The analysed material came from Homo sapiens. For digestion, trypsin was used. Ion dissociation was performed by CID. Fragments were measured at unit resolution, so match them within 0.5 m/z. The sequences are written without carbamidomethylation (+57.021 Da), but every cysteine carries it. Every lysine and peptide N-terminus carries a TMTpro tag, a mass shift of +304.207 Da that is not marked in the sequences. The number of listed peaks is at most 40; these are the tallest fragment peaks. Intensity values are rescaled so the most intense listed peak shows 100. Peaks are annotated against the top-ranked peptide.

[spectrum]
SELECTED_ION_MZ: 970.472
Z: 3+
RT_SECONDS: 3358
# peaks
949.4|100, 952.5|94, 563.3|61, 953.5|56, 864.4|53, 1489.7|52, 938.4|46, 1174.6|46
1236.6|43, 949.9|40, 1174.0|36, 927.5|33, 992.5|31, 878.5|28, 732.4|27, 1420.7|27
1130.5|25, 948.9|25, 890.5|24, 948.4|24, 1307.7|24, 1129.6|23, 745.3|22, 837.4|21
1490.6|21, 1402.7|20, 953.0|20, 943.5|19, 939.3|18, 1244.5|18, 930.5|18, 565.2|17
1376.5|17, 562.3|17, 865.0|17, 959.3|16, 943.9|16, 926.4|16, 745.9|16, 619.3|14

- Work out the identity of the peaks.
  563.3: y5, 878.5: y8 +SLD, 992.5: y9 +N, 1129.6: y10 +H, 565.2: y10^2+, 1244.5: y11 +D, 1402.7: y13 +GT, 1489.7: y14 +S, 745.3: y14^2+, 837.4: y16^2+ +AI, 1174.6: y24^2+, 562.3: b3 +AGE, 619.3: b4 +G, 732.4: b5 +L, 890.5: b7 +GT, 1236.6: b11, 1307.7: b12 +A, 1420.7: b13 +I, 959.3: b18^2+, 1174.0: b22^2+, 1490.6: y14 iso1

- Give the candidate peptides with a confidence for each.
  AGEGLGTSSGDAISGTDHNSLDSSLTR
Posterior probability: 99%
Alternatives: none close

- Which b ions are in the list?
  b3, b4, b5, b7, b11, b12, b13, b18 and b22.

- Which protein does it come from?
  Proline-rich protein 12 (PRR12, Q9ULL5), residues 1234 to 1260.

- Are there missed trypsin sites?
  No.